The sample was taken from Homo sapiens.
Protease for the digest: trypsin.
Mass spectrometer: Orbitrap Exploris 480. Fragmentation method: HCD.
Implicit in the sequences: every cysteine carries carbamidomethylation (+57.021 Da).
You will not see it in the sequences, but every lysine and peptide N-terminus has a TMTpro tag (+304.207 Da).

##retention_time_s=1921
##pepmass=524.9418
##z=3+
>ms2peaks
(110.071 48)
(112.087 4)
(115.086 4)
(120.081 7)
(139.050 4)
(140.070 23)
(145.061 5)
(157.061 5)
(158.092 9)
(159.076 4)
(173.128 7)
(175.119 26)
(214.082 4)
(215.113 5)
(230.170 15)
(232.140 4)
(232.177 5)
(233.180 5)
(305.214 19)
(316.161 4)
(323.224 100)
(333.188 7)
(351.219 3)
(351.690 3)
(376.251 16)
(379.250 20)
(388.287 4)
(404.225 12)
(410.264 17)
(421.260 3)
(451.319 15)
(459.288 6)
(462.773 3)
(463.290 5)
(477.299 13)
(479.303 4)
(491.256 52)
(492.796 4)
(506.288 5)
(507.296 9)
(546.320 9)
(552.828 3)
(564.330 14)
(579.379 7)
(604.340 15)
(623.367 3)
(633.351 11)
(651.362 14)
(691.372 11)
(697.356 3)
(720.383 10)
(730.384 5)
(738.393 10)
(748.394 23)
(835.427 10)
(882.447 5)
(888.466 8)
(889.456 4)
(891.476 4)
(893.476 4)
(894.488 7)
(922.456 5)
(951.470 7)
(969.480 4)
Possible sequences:
1. ATSSSSGSLSATGR - 0.99
Elemental formula: C56[13C]7H110N18[15N]2O26 | Monoisotopic mass: 1571.8076 Da | Error: -2.5 ppm | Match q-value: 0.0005 | Species: Homo sapiens | Neutral mass: 1571.804 Da | Order taken from the database: none
Labelled peaks: 112.087: imm R-NH3, 145.061: internal SG, 158.092: y1-NH3+, 159.076: internal SA, 175.119: y1+, 215.113: y2-NH3+, 232.140: y2+, 305.214: tag ion, 316.161: y3-NH3+, 333.188: y3+, 376.251: b1+, 404.225: y4+, 459.288: b2-H2O+, 477.299: b2+, 491.256: y5+, 546.320: b3-H2O+, 564.330: b3+, 604.340: y6+, 623.367: a4+, 633.351: b4-H2O+, 651.362: b4+, 691.372: y7+, 720.383: b5-H2O+, 730.384: y8-H2O+, 738.393: b5+, 748.394: y8+, 835.427: y9+, 882.447: b7+, 922.456: y10+, 951.470: b8-H2O+, 969.480: b8+